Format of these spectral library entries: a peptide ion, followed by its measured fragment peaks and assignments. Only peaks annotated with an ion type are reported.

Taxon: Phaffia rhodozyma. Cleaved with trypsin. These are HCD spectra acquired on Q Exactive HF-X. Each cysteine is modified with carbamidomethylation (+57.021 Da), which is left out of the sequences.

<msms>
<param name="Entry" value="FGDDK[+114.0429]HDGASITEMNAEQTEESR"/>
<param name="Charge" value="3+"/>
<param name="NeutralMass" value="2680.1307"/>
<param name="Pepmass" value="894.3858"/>
<masses>120.0808 175.1190 231.0975 262.1510 391.1931 520.2360 572.7354 621.2825 629.2776 670.7918 679.8008 735.3151 744.3190 749.3404 860.3737 878.3845 949.4200 1057.4348 1063.4642 1194.5034 1239.5326 1323.5441 1424.5978</masses>
<heights>395 259 263 344 170 211 234 662 173 180 213 202 275 637 184 922 820 208 1000 484 169 259 368</heights>
<ann>"imm(F)" "y1" "TE internal" "y2" "y3" "y4" "b10(2+)" "y5" "b11(2+)" "b12-H2O(2+)" "b12(2+)" "b13-H2O(2+)" "b13(2+)" "y6" "y7-H2O" "y7" "y8" "b9" "y9" "y10" "b11-H2O" "y11" "y12"</ann>
</msms>
Reliability: very strong

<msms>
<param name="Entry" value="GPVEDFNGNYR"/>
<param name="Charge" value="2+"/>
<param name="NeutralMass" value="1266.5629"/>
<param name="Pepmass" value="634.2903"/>
<masses>120.0808 127.0865 136.0755 155.0813 169.1333 175.1185 197.1280 226.1548 254.1493 262.1180 509.2459 623.2889 770.3572 885.3865 1014.4271 1113.4954</masses>
<heights>179 481 192 1000 187 244 106 357 238 241 179 221 441 462 700 225</heights>
<ann>"imm(F)" "a2" "imm(Y)" "b2" "PV-CO internal" "y1" "PV internal" "a3" "b3" "FN internal" "y4" "y5" "y6" "y7" "y8" "y9"</ann>
</msms>
Reliability: very strong

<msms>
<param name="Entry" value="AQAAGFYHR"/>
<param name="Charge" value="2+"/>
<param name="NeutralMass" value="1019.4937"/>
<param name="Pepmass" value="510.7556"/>
<masses>110.0715 120.0809 136.0757 175.1189 183.0763 200.1029 271.1397 381.1888 679.3305 750.3676 821.4053</masses>
<heights>357 1000 357 629 349 853 359 266 569 447 988</heights>
<ann>"imm(H)" "imm(F)" "imm(Y)" "y1" "b2-NH3" "b2" "b3" "b5-H2O" "y5" "y6" "y7"</ann>
</msms>
Reliability: very strong